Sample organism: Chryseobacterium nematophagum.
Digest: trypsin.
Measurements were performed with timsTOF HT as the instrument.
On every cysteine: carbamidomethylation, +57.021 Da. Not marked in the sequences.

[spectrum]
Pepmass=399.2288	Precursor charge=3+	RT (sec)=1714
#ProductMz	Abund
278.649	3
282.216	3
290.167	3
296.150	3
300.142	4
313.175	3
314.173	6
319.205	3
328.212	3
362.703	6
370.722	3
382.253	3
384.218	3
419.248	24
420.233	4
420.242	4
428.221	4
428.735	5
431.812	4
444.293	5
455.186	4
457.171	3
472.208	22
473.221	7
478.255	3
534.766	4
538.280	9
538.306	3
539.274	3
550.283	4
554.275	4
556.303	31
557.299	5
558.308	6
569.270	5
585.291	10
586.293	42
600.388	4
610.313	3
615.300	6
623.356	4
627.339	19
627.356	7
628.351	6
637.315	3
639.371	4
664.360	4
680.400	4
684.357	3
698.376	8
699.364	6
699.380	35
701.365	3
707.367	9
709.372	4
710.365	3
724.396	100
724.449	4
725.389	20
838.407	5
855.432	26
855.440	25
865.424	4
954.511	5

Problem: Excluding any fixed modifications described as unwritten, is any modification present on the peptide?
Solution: Negative.

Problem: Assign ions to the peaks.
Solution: 419.248 y3; 556.303 y4; 627.339 y5; 314.173 y5++; 724.396 y6; 362.703 y6++; 855.432 y7; 428.221 y7++; 954.511 y8; 539.274 y4-NH3; 610.313 y5-NH3; 707.367 y6-NH3; 838.407 y7-NH3; 623.356 b6-NH3; 550.283 int(PAHLM)

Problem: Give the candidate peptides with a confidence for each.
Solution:
1) KIVMPAHLMR (90%)